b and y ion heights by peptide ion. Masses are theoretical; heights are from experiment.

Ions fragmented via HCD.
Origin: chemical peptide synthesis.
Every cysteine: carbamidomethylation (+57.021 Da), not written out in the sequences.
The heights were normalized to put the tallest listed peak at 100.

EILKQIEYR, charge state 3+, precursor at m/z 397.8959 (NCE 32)
1) 175.119 30 y1
2) 243.134 4 b2
3) 290.658 1 y4^2
4) 338.182 100 y2
5) 418.735 26 y6^2
6) 467.225 56 y3
7) 475.277 5 y7^2
8) 580.309 26 y4
9) 612.372 1 b5
10) 708.367 38 y5
11) 836.462 4 y6

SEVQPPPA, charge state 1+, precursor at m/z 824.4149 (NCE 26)
1) 187.108 4 y2
2) 217.082 3 b2
3) 284.160 11 y3
4) 316.150 3 b3
5) 381.213 100 y4
6) 444.209 2 b4
7) 541.262 4 b5
8) 638.314 1 b6

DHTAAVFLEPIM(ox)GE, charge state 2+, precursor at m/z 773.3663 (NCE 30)
1) 148.060 5 y1
2) 205.082 6 y2
3) 253.093 14 b2
4) 352.117 71 y3
5) 354.141 10 b3
6) 425.178 12 b4
7) 428.222 6 b8^2
8) 465.201 7 y4
9) 492.743 7 b9^2
10) 496.215 42 b5
11) 541.269 6 b10^2
12) 562.254 100 y5
13) 595.283 58 b6
14) 691.297 7 y6
15) 742.352 41 b7
16) 855.436 32 b8
17) 951.449 2 y8
18) 984.479 57 b9
19) 1081.531 3 b10
20) 1194.615 8 b11

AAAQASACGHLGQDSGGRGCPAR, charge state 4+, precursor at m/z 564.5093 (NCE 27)
1) 143.081 17 b2
2) 175.119 2 y1
3) 214.119 8 b3
4) 342.177 6 b4
5) 413.214 4 b5
6) 459.222 16 y9^2
7) 489.901 2 y14^3
8) 508.908 4 y15^3
9) 516.736 2 y10^2
10) 560.261 6 y5
11) 562.251 8 y16^3
12) 585.930 12 y17^3
13) 609.276 11 y12^2
14) 614.941 54 y18^3
15) 638.620 100 y19^3
16) 665.818 6 y13^2
17) 681.306 25 y20^3
18) 694.306 1 b22^3
19) 704.985 45 y21^3
20) 728.664 4 y22^3
21) 734.347 3 y14^2
22) 762.858 7 y15^2
23) 842.873 5 y16^2
24) 878.392 4 y17^2
25) 921.908 4 y18^2
26) 957.426 4 y19^2